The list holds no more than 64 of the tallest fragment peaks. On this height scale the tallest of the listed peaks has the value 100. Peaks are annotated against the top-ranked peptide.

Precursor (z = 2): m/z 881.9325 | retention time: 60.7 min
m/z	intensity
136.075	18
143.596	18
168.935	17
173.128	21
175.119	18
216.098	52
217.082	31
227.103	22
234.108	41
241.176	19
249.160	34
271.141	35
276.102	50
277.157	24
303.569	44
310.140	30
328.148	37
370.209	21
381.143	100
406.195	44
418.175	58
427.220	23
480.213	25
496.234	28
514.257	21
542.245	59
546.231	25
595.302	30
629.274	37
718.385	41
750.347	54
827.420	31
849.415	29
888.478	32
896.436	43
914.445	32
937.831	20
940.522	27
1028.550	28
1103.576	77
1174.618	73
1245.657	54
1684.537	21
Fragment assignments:
| m/z | ion |
|---|---|
| 234.108 | y2 +QS |
| 381.143 | y3 +M(+15.99) |
| 480.213 | y4 +V |
| 750.347 | y7 +VGN |
| 849.415 | y8 +V |
| 514.257 | b5 |
| 914.445 | b9 |
| 216.098 | y2-H2O |
| 217.082 | y2-NH3 |
| 496.234 | b5-H2O |
| 595.302 | b6-H2O |
| 896.436 | b9-H2O |
| 271.141 | int(VGN) |
| 310.140 | int(PET-H2O) |
| 328.148 | int(PET) |
| 370.209 | int(VVGN) |
| 418.175 | int(GNVM(+15.99)) |
| 427.220 | int(PETV) |
| 542.245 | int(PETVD) |
| 629.274 | int(PETVDS) |
ID: VSPETVDSVVVGNVM(+15.99)QS
Certainty: 90%
Mods: oxidation on M15
Elemental formula: C73H123N19O29S
Bond coverage: 6 of 16
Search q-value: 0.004
Protein match: 3-ketoacyl-CoA thiolase, mitochondrial (ACAA2, Q3T0R7)
Location: 46-62
Termini: one end was not made by the enzyme
Residues whose order the peaks leave open: V1-T5, V6-V9, V11-N13, Q16-S17

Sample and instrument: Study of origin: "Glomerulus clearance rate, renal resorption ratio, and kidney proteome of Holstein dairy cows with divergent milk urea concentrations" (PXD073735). organism=Bos taurus. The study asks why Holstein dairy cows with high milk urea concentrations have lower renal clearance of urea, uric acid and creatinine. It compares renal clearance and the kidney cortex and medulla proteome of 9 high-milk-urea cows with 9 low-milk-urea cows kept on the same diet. Experimental condition: strain: German Holstein; material: kidney cortex and medulla; medium: total mixed ration, 15% crude protein. The digestion used trypsin. Acquisition was done on Q Exactive HF.